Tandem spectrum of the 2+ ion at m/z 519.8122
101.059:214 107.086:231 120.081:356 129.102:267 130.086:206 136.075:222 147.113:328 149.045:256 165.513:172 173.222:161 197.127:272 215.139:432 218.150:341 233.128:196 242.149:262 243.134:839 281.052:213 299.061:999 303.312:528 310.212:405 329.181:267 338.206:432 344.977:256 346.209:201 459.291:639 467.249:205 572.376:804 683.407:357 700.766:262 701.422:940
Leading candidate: (pyro)-QLIELLQAK, probability 99%
Molecular formula: C48H83N11O14; Precursor error: -2.2 ppm; Matched intensity: 64%; Bonds covered: 6 of 8; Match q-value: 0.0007; Neutral mass: 1037.610 Da; Stretches of unproven order: Q1-I3
Labelled peaks:
101.059 214 unknown
107.086 231 unknown
120.081 356 unknown
129.102 267 y1-H2O
130.086 206 y1-NH3
136.075 222 unknown
147.113 328 y1
149.045 256 unknown
165.513 172 unknown
173.222 161 unknown
197.127 272 a2
215.139 432 internal IE-CO
218.150 341 y2
233.128 196 unknown
242.149 262 internal LQ
243.134 839 internal IE
281.052 213 unknown
299.061 999 unknown
303.312 528 unknown
310.212 405 a3
329.181 267 y3-NH3
338.206 432 b3
344.977 256 unknown
346.209 201 y3
459.291 639 y4
467.249 205 b4
572.376 804 y5
683.407 357 y6-H2O
700.766 262 unknown
701.422 940 y6

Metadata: Protease: trypsin. Fragmentation: HCD.